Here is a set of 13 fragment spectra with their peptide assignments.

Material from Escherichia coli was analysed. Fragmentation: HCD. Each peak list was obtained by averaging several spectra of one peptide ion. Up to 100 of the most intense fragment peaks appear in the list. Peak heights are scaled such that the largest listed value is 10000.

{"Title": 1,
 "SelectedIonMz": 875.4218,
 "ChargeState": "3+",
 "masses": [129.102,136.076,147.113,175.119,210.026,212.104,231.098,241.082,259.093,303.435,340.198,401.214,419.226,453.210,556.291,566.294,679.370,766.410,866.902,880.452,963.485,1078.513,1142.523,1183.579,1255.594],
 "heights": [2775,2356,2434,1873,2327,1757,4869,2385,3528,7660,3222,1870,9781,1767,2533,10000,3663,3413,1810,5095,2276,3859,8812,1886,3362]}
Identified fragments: y1 +K 147.113 | y4 +GSQ 419.226 | y5 +F 566.294 | y7 +SL 766.410 | y8 +N 880.452 | y10 +DM[+15.9949] 1142.523 | y22²⁺ 1183.579 | b2 +EE 259.093 | y1-H2O 129.102 | y4-H2O 401.214 | y9-CH4SO 963.485 | y10-CH4SO 1078.513 | b2-H2O 241.082 | a2 231.098 | internal PN 212.104 | internal PNK 340.198
Best match: EEPNKVTLTGDANLDM[+15.9949]NSLFGSQK - 0.90
Elemental formula: C110H178N30O42S | Calculated mass: 2623.2436 Da | Share of listed intensity explained: 71%

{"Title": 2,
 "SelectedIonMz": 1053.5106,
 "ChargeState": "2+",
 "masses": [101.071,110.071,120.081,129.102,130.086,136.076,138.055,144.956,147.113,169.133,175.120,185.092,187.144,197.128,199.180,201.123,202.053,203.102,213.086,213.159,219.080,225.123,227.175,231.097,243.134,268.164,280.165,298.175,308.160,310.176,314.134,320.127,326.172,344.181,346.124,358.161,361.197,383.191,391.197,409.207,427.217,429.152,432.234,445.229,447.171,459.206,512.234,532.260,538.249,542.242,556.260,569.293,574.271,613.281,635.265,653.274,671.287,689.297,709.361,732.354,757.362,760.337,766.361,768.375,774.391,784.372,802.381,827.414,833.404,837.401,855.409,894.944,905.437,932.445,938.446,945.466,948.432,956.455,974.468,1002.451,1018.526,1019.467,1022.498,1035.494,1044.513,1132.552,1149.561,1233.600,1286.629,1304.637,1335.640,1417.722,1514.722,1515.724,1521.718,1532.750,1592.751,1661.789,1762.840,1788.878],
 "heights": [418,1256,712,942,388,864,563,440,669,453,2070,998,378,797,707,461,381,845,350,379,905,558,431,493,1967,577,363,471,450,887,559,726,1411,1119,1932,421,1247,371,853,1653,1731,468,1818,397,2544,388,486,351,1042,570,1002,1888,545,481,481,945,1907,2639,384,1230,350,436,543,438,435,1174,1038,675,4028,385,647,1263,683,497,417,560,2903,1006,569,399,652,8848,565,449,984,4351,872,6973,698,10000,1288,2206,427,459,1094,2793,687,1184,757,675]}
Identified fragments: y1 +R 175.120 | y2 +W 361.197 | y3 +A 432.234 | y4 +H 569.293 | y5 +Y 732.354 | y6 +T 833.404 | y7 +D 948.432 | y8 +A 1019.467 | y9 +I 1132.552 | y10 +T 1233.600 | y11 +A 1304.637 | y12 +I 1417.722 | y12²⁺ 709.361 | y13 +D 1532.750 | y14 +E 1661.789 | y15 +T 1762.840 | y16²⁺ +T 932.445 | b2 +EL 243.134 | b3 +T 344.181 | b4 +T 445.229 | b5 +E 574.271 | b6 +D 689.297 | b7 +I 802.381 | b9 +AT 974.468 | y11-H2O 1286.629 | y13-NH3 1515.724 | b2-H2O 225.123 | b3-H2O 326.172 | b4-H2O 427.217 | b5-H2O 556.260 | b6-H2O 671.287 | b7-H2O 784.372 | b8-H2O 855.409 | b9-H2O 956.455 | a7 774.391 | parent-H2O²⁺ 1044.513 | internal TT-H2O 185.092 | internal TT 203.102 | internal TE-H2O 213.086 | internal TE 231.097 | internal TED 346.124 | internal EDI 358.161 | internal TTED 447.171 | internal TEDI 459.206 | imm. H 110.071 | imm. Y 136.076
Best match: ELTTEDIATIADTYHAWR - 0.99
Elemental formula: C93H140N24O32 | Calculated mass: 2105.0065 Da | Share of listed intensity explained: 71%

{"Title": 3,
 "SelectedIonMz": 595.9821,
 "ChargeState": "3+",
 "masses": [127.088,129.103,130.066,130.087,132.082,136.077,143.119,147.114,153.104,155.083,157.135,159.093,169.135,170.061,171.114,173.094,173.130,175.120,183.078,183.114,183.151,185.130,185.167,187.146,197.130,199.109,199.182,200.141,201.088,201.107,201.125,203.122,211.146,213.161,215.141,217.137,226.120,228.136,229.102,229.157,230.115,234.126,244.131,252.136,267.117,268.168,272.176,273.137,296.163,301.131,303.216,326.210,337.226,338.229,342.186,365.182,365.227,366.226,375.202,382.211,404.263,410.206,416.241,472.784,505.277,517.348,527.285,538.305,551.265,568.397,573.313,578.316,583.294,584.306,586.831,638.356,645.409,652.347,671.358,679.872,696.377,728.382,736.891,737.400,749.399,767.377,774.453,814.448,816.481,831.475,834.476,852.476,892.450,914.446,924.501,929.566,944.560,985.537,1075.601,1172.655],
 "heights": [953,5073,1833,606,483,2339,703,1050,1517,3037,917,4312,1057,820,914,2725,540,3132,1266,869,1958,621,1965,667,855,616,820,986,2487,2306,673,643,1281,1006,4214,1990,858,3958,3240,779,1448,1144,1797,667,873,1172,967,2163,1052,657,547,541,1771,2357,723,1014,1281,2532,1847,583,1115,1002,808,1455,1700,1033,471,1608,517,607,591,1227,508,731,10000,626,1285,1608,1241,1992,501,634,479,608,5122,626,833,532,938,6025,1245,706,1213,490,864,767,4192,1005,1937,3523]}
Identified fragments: y1 +R 175.120 | y2 +K 303.216 | y3 +T 404.263 | y4 +L 517.348 | y5 +Q 645.409 | y6 +E 774.453 | y7 +G 831.475 | y7²⁺ 416.241 | y8 +I 944.560 | y8²⁺ 472.784 | y9 +M 1075.601 | y9²⁺ 538.305 | y10 +P 1172.655 | y10²⁺ 586.831 | y11²⁺ +W 679.872 | y12²⁺ +N 736.891 | b2 +EA 201.088 | y7-NH3 814.448 | y10-NH3²⁺ 578.316 | y11-NH3²⁺ 671.358 | y12-NH3²⁺ 728.382 | b2-H2O 183.078 | b3-H2O 296.163 | b4-H2O 410.206 | a2 173.094 | internal PMI 342.186 | imm. W 159.093 | y12²⁺+i 737.400
Best match: EALNWPMIGEQLTKR - 0.99
Elemental formula: C79H128N22O23S | Calculated mass: 1784.9243 Da | Share of listed intensity explained: 38%

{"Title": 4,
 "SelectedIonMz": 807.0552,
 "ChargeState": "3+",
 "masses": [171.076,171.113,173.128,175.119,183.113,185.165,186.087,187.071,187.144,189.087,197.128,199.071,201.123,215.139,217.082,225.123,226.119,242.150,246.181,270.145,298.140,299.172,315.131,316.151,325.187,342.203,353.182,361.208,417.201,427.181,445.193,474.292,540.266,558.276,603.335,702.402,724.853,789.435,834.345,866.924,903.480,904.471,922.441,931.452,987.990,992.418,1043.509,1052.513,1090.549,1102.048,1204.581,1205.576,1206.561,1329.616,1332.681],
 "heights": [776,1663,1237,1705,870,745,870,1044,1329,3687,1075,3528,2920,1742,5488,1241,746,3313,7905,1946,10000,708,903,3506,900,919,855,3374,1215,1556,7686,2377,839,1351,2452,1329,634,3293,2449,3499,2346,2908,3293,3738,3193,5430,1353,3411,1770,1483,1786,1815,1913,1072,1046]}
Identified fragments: y2 +VK 246.181 | y3 +D 361.208 | y4 +I 474.292 | y5 +E 603.335 | y6 +V 702.402 | y7 +S 789.435 | y8 +N[+0.9840] 904.471 | y9 +W 1090.549 | y10 +D 1205.576 | y12²⁺ +DK 724.853 | y16²⁺ 931.452 | y17²⁺ +I 987.990 | y18²⁺ +E 1052.513 | y19²⁺ +V 1102.048 | b2 +DT 217.082 | b3 +V 316.151 | b4 +E 445.193 | b5 +I 558.276 | b12 1329.616 | y16-H2O²⁺ 922.441 | y18-H2O²⁺ 1043.509 | b2-H2O 199.071 | b3-H2O 298.140 | b4-H2O 427.181 | b5-H2O 540.266 | a2 189.087 | a4 417.201 | internal TV-CO 173.128 | internal TV-H2O 183.113 | internal QG 186.087 | internal GE 187.071 | internal TV 201.123 | internal IQ 242.150 | internal IQG 299.172 | internal QGE 315.131 | internal VEI 342.203 | y10+i 1206.561
Best match: DTVEIQGEVDKDWN[+0.9840]SVEIDVK - 0.98
Elemental formula: C104H163N25O41 | Calculated mass: 2418.1438 Da | Share of listed intensity explained: 76%

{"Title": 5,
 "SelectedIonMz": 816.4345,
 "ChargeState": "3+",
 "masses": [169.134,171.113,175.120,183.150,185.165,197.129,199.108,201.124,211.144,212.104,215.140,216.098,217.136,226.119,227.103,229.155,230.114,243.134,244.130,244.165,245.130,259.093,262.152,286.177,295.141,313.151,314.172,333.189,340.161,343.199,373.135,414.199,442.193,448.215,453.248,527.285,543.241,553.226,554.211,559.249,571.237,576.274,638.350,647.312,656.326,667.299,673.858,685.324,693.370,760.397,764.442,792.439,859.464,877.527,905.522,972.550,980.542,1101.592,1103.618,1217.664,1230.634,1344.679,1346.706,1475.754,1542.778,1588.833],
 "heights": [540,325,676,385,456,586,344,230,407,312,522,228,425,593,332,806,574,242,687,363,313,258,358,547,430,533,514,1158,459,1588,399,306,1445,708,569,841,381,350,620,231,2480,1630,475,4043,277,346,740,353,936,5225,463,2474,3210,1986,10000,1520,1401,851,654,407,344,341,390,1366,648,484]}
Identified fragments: y1 +R 175.120 | y2 +S 262.152 | y3 +A 333.189 | y4 +D 448.215 | y5 +Q 576.274 | y6 +A 647.312 | y7 +I 760.397 | y8 +V 859.464 | y9 +L 972.550 | y10 +E 1101.592 | y11 +E 1230.634 | y12 +N 1344.679 | y14 +PT 1542.778 | b7 693.370 | b8 +V 792.439 | b9 +I 905.522 | b11 +PT 1103.618 | b12 +N 1217.664 | b13 +E 1346.706 | b13²⁺ 673.858 | b14 +E 1475.754 | b15 +L 1588.833 | y4-NH3²⁺ 216.098 | y5-NH3 559.249 | a8 764.442 | a9 877.527 | internal AV 171.113 | internal IP-CO 183.150 | internal PT 199.108 | internal IP 211.144 | internal EL-CO 215.140 | internal EL 243.134 | internal EE 259.093 | internal PTN-H2O 295.141 | internal PTN 313.151 | internal NEE 373.135 | internal PTNE 442.193 | internal PTNEE 571.237
Best match: E[-18.0106]GTRPAVVIPTNEELVIAQDASR - 0.99
Elemental formula: C105H175N31O36 | Calculated mass: 2446.2816 Da | Share of listed intensity explained: 76%

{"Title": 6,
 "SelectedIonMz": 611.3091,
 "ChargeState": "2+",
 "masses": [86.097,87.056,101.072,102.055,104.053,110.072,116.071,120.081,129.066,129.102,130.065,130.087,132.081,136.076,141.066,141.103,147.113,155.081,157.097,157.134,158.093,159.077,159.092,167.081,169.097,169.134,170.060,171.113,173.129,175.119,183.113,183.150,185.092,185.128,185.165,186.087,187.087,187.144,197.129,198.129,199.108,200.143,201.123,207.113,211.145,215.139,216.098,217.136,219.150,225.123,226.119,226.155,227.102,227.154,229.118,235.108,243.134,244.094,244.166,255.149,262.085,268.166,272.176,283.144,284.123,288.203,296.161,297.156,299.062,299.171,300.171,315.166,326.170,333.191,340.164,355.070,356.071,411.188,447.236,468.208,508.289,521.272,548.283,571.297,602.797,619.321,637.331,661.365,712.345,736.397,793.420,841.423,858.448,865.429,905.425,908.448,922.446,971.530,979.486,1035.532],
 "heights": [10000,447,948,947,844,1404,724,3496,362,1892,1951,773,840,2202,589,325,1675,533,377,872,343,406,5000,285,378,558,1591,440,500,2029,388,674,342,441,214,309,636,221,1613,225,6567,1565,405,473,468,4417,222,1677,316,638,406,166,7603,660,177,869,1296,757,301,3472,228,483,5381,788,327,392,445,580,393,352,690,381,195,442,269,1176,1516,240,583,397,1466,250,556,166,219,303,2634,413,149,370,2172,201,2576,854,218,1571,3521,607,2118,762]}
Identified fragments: y1 +R 175.119 | y2 +L 288.203 | y4 +GY 508.289 | y5 +E 637.331 | y6 +V 736.397 | y7 +G 793.420 | y8 +D 908.448 | y9 +A 979.486 | b2 +EL 243.134 | y1-NH3 158.093 | y5-H2O 619.321 | b2-H2O 225.123 | b3-H2O 296.161 | b4-H2O 411.188 | b5-H2O 468.208 | a1 102.055 | a2 215.139 | parent-NH3²⁺ 602.797 | internal ADG 244.094 | imm. L/I 86.097 | imm. Y 136.076
Best match: ELADGVEGYLR - 0.99
Elemental formula: C53H84N14O19 | Calculated mass: 1220.6037 Da | Share of listed intensity explained: 30%

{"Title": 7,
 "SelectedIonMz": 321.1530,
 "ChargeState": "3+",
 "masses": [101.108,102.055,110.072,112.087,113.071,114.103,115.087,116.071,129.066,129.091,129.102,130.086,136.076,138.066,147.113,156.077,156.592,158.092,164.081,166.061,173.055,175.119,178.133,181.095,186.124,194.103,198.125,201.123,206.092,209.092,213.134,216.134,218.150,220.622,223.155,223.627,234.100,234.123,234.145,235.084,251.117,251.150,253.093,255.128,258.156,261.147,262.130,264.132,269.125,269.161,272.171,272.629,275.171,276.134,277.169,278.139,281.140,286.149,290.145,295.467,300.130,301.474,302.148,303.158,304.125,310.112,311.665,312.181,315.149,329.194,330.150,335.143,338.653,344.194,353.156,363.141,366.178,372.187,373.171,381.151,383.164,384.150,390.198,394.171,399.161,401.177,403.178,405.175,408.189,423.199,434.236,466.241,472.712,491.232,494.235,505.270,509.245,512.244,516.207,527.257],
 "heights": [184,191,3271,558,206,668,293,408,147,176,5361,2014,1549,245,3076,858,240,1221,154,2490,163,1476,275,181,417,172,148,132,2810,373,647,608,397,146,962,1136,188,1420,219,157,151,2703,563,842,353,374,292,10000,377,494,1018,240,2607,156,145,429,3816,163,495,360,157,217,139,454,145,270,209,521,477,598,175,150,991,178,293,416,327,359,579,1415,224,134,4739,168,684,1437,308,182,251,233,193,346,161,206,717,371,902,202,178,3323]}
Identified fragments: y1 +R 175.119 | y2 +D 290.145 | y3²⁺ +R 223.627 | y4²⁺ +D 281.140 | y5²⁺ +D 338.653 | y6³⁺ +R 278.139 | b2 +ER 286.149 | b3 +D 401.177 | b4 +D 516.207 | b6²⁺ +RD 394.171 | y1-NH3 158.092 | y4-NH3²⁺ 272.629 | y6-NH3²⁺ 408.189 | b2-NH3 269.125 | b3-H2O 383.164 | b3-NH3 384.150 | a1 102.055 | a2 258.156 | parent-H2O³⁺ 315.149 | imm. R-NH3 112.087
Best match: ERDDRDR - 0.98
Elemental formula: C35H60N16O16 | Calculated mass: 960.4373 Da | Share of listed intensity explained: 17%

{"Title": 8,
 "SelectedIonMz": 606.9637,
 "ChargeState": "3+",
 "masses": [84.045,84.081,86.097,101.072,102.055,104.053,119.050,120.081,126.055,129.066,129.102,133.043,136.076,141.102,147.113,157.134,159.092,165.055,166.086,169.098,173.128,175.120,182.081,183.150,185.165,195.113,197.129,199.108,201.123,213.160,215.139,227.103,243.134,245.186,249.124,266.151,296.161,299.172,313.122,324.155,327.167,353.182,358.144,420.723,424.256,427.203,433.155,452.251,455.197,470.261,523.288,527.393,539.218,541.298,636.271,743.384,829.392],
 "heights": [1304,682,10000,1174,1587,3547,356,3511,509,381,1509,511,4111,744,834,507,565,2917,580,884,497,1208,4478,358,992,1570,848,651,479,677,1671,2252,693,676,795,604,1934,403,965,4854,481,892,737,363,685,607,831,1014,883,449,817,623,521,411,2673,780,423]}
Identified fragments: y1 +Y 182.081 | y2 +M 313.122 | y4 +PE 539.218 | y5 +P 636.271 | b2 +EL 243.134 | b5 +AGV 470.261 | b6 +A 541.298 | b9 +GC[+57.0215]A 829.392 | b3-H2O 296.161 | b4-H2O 353.182 | b5-H2O 452.251 | b6-H2O 523.288 | a1 102.055 | a2 215.139 | internal AG-CO 101.072 | internal AG 129.066 | internal AP-CO 141.102 | internal AP 169.098 | internal PP 195.113 | internal PE-CO 199.108 | internal PE 227.103 | internal APP 266.151 | internal AGVA 299.172 | internal PPE 324.155 | internal PEM 358.144 | internal PPEM 455.197 | imm. E-H2O 84.045 | imm. L/I 86.097 | imm. M 104.053 | imm. C(cam) 133.043 | imm. Y 136.076
Best match: ELAGVAGC[+57.0215]AVAIAPPEMY - 0.90
Elemental formula: C80H127N19O25S2 | Calculated mass: 1817.8692 Da | Share of listed intensity explained: 70%

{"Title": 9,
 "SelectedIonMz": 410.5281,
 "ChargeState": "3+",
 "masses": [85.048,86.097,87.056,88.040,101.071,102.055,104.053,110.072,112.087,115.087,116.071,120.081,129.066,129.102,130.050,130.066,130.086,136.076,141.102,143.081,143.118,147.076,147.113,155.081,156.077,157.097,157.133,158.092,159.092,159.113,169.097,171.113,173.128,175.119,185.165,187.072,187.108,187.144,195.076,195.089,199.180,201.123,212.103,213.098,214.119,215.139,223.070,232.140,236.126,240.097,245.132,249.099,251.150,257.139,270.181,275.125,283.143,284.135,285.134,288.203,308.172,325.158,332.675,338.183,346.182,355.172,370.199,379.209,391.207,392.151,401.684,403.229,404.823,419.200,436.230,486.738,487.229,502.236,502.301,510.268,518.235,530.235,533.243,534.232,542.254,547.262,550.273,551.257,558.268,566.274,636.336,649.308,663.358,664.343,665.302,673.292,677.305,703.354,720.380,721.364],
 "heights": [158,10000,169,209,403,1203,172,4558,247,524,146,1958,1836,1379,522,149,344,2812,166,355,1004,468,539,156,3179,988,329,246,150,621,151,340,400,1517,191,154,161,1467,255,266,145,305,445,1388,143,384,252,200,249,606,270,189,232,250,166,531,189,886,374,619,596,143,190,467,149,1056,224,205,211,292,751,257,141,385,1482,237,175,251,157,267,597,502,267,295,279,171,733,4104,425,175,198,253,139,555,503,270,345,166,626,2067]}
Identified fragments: y1 +H 156.077 | y2 +G 213.098 | y3 +A 284.135 | y4 +A 355.172 | y5 +Y 518.235 | y6 +F 665.302 | y7²⁺ +H 401.684 | y9²⁺ +GL 486.738 | y2-H2O 195.089 | y10-NH3²⁺ 542.254 | b2-H2O 240.097 | b5-H2O 547.262 | a1 102.055 | internal AA-CO 115.087 | internal AG 129.066 | internal AA 143.081 | internal GL-CO 143.118 | internal GL 171.113 | internal LH 251.150 | internal HF-CO 257.139 | internal HF 285.134 | internal GLH 308.172 | internal QGLH 436.230 | imm. L/I 86.097 | imm. Q 101.071 | imm. H 110.072 | imm. F 120.081 | imm. Y 136.076
Best match: EQGLHFYAAGH - 0.99
Elemental formula: C56H76N16O16 | Calculated mass: 1228.5625 Da | Share of listed intensity explained: 56%

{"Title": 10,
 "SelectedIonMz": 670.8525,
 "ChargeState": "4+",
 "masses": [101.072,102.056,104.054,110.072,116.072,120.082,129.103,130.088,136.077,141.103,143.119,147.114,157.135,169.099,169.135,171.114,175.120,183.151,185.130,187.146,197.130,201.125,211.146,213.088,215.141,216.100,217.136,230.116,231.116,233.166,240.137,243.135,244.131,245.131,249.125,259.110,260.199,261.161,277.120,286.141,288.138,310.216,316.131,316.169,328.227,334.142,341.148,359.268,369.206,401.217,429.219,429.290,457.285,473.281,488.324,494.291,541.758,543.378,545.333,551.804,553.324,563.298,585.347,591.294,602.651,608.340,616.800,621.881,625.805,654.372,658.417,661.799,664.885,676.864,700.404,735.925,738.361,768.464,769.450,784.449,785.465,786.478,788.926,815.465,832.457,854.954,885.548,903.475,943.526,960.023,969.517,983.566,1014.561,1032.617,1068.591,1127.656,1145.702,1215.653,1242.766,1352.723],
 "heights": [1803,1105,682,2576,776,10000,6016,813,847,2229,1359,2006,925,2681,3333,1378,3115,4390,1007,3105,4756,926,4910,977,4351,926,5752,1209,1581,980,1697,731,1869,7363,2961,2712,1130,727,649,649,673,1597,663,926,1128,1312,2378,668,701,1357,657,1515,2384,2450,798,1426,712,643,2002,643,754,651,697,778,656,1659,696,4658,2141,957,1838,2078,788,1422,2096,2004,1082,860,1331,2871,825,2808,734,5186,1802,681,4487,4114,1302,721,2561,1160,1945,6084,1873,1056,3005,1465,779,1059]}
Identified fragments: y1 +R 175.120 | y4 +LLS 488.324 | y7 +SQE 832.457 | y8 +H 969.517 | y9 +V 1068.591 | y10 +F 1215.653 | y10²⁺ 608.340 | y11 +H 1352.723 | y11²⁺ 676.864 | y14²⁺ +DQI 854.954 | y15²⁺ +P 903.475 | y15³⁺ 602.651 | y16²⁺ +L 960.023 | b2 +EF 277.120 | b3 +G 334.142 | y2-NH3 245.131 | y13-NH3²⁺ 788.926 | b2-H2O 259.110 | b3-H2O 316.131 | b4-H2O 429.219 | a1 102.056 | a2 249.125 | internal APF 316.169 | internal PDQ 341.148 | internal PDQIH 591.294 | internal PDQIHF 738.361 | imm. Q 101.072 | imm. H 110.072 | imm. F 120.082
Best match: EFGLAPFLPDQIHFVHSQELLSR - 0.99
Elemental formula: C125H186N32O34 | Calculated mass: 2679.3809 Da | Share of listed intensity explained: 31%

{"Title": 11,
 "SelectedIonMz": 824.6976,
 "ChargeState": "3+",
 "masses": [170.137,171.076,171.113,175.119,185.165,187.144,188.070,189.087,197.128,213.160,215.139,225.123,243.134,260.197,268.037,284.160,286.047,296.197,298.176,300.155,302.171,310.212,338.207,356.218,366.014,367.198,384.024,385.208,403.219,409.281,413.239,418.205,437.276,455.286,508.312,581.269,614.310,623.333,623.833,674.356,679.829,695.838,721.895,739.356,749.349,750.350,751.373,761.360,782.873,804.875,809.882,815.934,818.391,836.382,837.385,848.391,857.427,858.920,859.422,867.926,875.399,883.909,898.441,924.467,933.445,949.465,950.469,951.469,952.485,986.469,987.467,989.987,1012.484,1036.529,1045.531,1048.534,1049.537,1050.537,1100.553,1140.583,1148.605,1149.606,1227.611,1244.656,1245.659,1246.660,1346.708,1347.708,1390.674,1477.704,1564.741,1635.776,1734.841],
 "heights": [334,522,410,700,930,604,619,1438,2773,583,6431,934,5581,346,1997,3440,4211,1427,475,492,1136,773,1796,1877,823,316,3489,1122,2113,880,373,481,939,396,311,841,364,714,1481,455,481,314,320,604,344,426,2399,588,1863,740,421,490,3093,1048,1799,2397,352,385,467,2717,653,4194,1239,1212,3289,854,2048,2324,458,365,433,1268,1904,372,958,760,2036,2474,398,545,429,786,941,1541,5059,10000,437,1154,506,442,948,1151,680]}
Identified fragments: y2 +IK 260.197 | y6 749.349 | y7 +S 836.382 | y8 +I 949.465 | y9 +V 1048.534 | y11 +PV 1244.656 | y13-NH3²⁺ 761.360
Best match: EEKAKS[+79.9663]T[+79.9663]LT[+79.9663]PVVISNMDEIK - 0.90
Elemental formula: C96H169N24O43P3S | Calculated mass: 2471.0709 Da | Share of listed intensity explained: 4%

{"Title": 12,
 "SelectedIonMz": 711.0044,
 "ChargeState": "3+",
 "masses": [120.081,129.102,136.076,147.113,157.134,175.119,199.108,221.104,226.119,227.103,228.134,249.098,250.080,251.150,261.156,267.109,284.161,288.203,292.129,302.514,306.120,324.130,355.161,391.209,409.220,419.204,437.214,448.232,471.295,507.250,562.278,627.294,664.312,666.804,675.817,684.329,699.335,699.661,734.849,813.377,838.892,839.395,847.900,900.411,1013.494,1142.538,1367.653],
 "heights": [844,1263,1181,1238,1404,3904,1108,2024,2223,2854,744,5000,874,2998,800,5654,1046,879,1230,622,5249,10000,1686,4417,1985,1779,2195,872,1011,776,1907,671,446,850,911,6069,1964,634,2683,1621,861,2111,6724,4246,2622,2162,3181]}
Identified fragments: y1 +R 175.119 | y2 +L 288.203 | y3 +C[+57.0215] 448.232 | y4 +N 562.278 | y5 +H 699.335 | y6 +N 813.377 | y7 +S 900.411 | y8 +L 1013.494 | y8²⁺ 507.250 | y9 +E 1142.538 | y11 +PQ 1367.653 | y11²⁺ 684.329 | y12²⁺ +T 734.849 | y14²⁺ +PE 847.900 | b2 +EH 267.109 | b3 +G 324.130 | b4 +I 437.214 | y10-NH3²⁺ 627.294 | y11-NH3²⁺ 675.817 | y14-H2O²⁺ 838.892 | y14-NH3²⁺ 839.395 | b2-H2O 249.098 | b3-H2O 306.120 | b4-H2O 419.204 | a4 409.220 | internal TP 199.108 | internal PQ 226.119 | internal PE 227.103 | internal PQE 355.161
Best match: EHGIPETPQELSNHNC[+57.0215]LR - 0.99
Elemental formula: C88H139N29O31S | Calculated mass: 2129.9913 Da | Share of listed intensity explained: 78%

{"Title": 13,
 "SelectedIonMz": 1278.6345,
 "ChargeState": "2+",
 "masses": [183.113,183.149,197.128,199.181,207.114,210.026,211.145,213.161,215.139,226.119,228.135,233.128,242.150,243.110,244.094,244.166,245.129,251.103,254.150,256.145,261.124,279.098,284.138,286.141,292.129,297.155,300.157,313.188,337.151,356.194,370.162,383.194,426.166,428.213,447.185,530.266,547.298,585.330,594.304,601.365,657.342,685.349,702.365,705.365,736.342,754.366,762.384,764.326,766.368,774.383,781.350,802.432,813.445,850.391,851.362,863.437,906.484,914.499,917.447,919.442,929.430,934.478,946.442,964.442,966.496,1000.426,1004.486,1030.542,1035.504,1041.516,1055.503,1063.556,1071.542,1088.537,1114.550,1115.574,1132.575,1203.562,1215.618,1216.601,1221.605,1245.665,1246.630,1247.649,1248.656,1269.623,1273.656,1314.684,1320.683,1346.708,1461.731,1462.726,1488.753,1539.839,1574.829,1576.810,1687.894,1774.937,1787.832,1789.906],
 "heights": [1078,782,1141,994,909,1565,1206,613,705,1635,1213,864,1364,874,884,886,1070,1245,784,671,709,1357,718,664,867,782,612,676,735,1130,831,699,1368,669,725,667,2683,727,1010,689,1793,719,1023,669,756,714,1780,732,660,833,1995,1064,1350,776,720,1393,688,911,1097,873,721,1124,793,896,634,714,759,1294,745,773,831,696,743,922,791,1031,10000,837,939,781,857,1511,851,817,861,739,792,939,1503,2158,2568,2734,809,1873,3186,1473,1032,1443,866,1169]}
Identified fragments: y4 547.298 | y6 +GT 705.365 | y7 +G 762.384 | y8 +T 863.437 | y9 +A 934.478 | y10 +T 1035.504 | y11 +P 1132.575 | y12 +L 1245.665 | y13 +T 1346.708 | y14 +D 1461.731 | y15 +I 1574.829 | y16 +I 1687.894 | y17 +S 1774.937 | y20²⁺ +GN[+0.9840]L 1030.542 | b2 +DY 279.098 | b3 +F 426.166 | y4-NH3 530.266 | y9-NH3 917.447 | y11-H2O 1114.550 | b7-H2O 764.326 | b8-H2O 851.362 | b9-H2O 964.442 | a2 251.103 | parent-H2O²⁺ 1269.623 | internal AGN[+0.9840] 244.094 | internal GN[+0.9840]L 286.141 | internal PTATG 428.213 | y14+i 1462.726
Best match: DYFAGN[+0.9840]LSIIDTLPTATGGTPFQR - 0.99
Elemental formula: C115H174N28O38 | Calculated mass: 2555.2544 Da | Share of listed intensity explained: 41%